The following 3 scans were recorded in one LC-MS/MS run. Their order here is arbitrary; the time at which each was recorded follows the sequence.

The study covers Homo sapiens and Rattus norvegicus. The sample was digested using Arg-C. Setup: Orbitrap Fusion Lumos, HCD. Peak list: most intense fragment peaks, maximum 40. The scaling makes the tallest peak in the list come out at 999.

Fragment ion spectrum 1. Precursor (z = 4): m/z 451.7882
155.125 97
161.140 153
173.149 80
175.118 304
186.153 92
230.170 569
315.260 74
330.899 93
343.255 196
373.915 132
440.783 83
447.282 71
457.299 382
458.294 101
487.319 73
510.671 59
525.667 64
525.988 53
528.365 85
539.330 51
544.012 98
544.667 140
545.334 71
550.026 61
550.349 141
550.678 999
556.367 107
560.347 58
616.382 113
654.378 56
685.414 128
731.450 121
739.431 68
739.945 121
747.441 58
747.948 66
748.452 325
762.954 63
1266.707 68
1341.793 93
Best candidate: (tmt)-LNVEEK(tmt)K(tmt)TR, firm
Peak identities: y1+ at 175.118; cleaved tag at 230.170; a1+ at 315.260; y4+++ at 330.899; b1+ at 343.255; y5+++ at 373.915; precursor-H2O++++ at 447.282; b2+ at 457.299; a3+ at 528.365; b8+++ at 544.012; b3+ at 556.367; y6-NH3++ at 616.382; b4+ at 685.414; y8++ at 731.450
Elution time: 29.0 minutes

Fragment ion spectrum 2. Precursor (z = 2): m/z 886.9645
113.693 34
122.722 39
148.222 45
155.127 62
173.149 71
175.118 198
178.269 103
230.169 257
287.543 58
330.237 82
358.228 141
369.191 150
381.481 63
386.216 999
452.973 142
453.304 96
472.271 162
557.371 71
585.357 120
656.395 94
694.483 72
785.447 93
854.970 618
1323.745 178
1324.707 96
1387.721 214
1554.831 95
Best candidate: (tmt)-QNLAEM(ox)GLAVDPNR, firm
Peak identities: y1+ at 175.118; cleaved tag at 230.169; a1+ at 330.237; b1+ at 358.228; y3-NH3+ at 369.191; y3+ at 386.216; b2+ at 472.271; a3+ at 557.371; b3+ at 585.357; b4+ at 656.395; b5+ at 785.447; precursor-CH4SO++ at 854.970; b11+ at 1387.721
Elution time: 44.2 minutes

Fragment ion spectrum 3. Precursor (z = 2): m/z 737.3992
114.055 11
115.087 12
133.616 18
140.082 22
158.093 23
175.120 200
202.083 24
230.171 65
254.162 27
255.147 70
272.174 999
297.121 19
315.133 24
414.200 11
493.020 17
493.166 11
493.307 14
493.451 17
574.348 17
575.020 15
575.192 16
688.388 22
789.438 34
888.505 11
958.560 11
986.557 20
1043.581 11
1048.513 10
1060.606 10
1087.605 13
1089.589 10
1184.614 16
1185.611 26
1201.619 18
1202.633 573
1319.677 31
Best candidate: (ac)-ASNVTNK(tmt)TDPR, firm
Peak identities: b1+ at 114.055; y1-NH3+ at 158.093; y1+ at 175.120; int(SN) at 202.083; cleaved tag at 230.171; y2-H2O+ at 254.162; y2-NH3+ at 255.147; y2+ at 272.174; b3-H2O+ at 297.121; b3+ at 315.133; b4+ at 414.200; int(K(tmt)TD) at 574.348; int(NK(tmt)TD) at 688.388; a7+ at 958.560; b7+ at 986.557; y7-NH3+ at 1043.581; y7+ at 1060.606; b8+ at 1087.605; b9-H2O+ at 1184.614; b9-NH3+ at 1185.611; b9+ at 1202.633
Elution time: 19.3 minutes